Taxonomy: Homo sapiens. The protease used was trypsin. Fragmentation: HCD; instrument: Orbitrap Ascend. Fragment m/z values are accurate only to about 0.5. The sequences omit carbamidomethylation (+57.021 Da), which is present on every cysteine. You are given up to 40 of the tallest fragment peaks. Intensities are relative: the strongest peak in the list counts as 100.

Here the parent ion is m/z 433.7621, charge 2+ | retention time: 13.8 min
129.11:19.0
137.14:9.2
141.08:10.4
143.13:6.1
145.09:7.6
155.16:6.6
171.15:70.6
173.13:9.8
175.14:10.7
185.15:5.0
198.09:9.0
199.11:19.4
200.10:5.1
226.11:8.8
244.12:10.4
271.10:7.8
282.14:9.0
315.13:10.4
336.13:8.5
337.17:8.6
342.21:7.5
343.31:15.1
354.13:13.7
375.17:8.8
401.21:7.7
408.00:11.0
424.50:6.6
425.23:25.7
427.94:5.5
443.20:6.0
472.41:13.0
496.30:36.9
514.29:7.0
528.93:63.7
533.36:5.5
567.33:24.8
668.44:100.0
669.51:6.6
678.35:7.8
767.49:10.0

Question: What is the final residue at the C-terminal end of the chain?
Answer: K, lysine.

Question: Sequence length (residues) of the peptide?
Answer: 9 residues.

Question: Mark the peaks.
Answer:
155.16,y1
226.11,y2
354.13,y3
425.23,y4
496.30,y5
567.33,y6
668.44,y7
767.49,y8
199.11,b2
137.14,y1-H2O
336.13,y3-H2O
337.17,y3-NH3
375.17,y8-H2O²⁺
282.14,b3-H2O
171.15,a2
669.51,y7 isotope

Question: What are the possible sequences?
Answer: {"VVTAAAQAK[Label:13C(6)15N(2)]": "99%"}

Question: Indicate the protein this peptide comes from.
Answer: Treacle protein (TCOF1, Q13428), residues 812 to 820.

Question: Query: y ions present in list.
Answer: y1, y2, y3, y4, y5, y6, y7 and y8.

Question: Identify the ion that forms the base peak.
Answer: m/z 668.44 corresponds to y7, i.e. the last 7 residues (TAAAQAK), charge 1+.

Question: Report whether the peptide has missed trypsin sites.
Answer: No missed cleavages.